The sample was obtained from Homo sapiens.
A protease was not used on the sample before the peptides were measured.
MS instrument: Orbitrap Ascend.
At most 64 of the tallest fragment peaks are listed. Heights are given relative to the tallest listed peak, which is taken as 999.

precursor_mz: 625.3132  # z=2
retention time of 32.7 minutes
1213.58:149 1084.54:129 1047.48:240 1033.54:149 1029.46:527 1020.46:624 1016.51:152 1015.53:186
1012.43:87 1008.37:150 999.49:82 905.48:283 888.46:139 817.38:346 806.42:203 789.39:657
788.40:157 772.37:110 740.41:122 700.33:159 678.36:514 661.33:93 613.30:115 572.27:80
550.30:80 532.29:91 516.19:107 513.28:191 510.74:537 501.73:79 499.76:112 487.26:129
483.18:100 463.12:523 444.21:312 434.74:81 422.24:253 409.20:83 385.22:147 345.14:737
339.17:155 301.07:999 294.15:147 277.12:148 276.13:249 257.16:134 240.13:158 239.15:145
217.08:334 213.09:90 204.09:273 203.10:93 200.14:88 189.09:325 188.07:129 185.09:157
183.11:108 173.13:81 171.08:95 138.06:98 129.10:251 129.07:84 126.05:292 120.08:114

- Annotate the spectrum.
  [(294.15, "y2"), (422.24, "y3"), (550.30, "y4"), (678.36, "y6"), (806.42, "y7"), (905.48, "y8"), (1033.54, "y9"), (217.08, "b2"), (345.14, "b3"), (444.21, "b4"), (572.27, "b5"), (700.33, "b7"), (1084.54, "b10"), (276.13, "y2-H2O"), (277.12, "y2-NH3"), (532.29, "y4-H2O"), (661.33, "y6-NH3"), (789.39, "y7-NH3"), (888.46, "y8-NH3"), (1016.51, "y9-NH3"), (189.09, "a2"), (385.22, "int(QKQ)"), (120.08, "Imm-F")]

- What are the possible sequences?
  SEQVQGAQKQF
Est. probability: 0.99

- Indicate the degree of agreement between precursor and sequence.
  Using the theoretical m/z of 625.3122, one obtains an error of +1.6 ppm.

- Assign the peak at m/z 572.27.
  The peak at m/z 572.27 is assigned to b5, which represents the first 5 residues (SEQVQ), charge 1+.